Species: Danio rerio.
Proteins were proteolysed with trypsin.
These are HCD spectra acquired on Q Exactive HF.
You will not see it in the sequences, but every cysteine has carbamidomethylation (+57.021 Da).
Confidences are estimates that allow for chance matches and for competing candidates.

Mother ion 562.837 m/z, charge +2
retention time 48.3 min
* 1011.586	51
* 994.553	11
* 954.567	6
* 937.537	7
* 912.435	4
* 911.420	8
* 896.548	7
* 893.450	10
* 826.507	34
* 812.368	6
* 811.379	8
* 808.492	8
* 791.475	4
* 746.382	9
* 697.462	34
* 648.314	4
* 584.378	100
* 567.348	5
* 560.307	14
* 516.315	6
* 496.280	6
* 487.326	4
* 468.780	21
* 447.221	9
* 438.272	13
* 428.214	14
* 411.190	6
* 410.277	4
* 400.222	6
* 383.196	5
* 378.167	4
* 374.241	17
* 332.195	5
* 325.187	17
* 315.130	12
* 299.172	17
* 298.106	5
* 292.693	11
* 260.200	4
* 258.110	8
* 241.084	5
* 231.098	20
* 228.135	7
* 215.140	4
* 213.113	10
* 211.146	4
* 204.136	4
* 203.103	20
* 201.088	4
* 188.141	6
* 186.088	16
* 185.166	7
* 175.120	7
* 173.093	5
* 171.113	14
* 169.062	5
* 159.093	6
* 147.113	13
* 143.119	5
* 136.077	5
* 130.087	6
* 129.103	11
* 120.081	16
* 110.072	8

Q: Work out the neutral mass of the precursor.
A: Neutral mass: 1123.659 Da; formula: (m/z − 1.00728) × 2.

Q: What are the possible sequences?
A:
* IGQELPINIK 99%

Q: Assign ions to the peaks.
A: 129.103 y1-H2O+, 130.087 y1-NH3+, 143.119 a2+, 147.113 y1+, 171.113 b2+, 186.088 GQ internal, 211.146 LP internal, 228.135 IN internal, 258.110 QE internal, 260.200 y2+, 292.693 y5++, 299.172 b3+, 315.130 GQE internal, 325.187 PIN internal, 374.241 y3+, 400.222 a4+, 411.190 b4-NH3+, 428.214 b4+, 438.272 LPIN internal, 468.780 y8-H2O++, 487.326 y4+, 567.348 y5-NH3+, 584.378 y5+, 697.462 y6+, 808.492 y7-H2O+, 826.507 y7+, 937.537 y8-NH3+, 954.567 y8+, 994.553 y9-NH3+, 1011.586 y9+